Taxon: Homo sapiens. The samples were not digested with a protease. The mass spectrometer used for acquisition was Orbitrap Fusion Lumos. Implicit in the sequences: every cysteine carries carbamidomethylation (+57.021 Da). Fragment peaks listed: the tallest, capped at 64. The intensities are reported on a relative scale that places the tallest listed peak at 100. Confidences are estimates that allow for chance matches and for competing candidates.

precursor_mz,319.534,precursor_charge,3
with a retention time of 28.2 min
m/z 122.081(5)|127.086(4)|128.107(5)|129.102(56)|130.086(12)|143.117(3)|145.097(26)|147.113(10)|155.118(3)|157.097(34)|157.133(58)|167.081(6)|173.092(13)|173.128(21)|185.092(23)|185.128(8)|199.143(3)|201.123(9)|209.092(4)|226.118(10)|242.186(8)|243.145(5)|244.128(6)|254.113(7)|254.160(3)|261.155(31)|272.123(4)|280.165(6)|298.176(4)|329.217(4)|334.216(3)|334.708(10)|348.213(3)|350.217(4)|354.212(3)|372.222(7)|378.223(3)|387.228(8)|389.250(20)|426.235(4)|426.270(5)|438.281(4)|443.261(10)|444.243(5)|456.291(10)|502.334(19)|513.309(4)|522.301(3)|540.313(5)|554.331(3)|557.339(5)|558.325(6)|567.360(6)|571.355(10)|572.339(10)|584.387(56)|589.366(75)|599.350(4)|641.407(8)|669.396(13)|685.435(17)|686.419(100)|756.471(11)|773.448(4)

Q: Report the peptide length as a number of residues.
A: 9 residues long.

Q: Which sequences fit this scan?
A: VTATPRIAK
Posterior probability: 0.99

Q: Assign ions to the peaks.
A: y1-H2O 129.102, y1-NH3 130.086, y1 147.113, a2 173.128, b2 201.123, y6-H2O(2+) 334.216, y6-NH3(2+) 334.708, y5-NH3 567.360, y5 584.387, y6 685.435, y7 756.471